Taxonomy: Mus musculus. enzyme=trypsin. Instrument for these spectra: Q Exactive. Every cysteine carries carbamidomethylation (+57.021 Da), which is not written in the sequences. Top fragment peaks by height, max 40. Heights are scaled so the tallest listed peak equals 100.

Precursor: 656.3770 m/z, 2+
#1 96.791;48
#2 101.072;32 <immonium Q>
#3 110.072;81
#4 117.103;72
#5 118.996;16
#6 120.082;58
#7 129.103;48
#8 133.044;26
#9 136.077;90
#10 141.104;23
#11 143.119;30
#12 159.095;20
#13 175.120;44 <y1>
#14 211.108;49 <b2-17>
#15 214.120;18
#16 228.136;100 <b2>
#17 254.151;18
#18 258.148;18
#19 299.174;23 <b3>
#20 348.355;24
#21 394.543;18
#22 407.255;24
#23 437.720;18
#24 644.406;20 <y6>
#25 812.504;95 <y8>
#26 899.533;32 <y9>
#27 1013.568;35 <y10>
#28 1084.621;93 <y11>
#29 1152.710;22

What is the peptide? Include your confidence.
1. VQANSPASLVGLR, probability 99%

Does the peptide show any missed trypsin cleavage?
None.

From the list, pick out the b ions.
b2 and b3.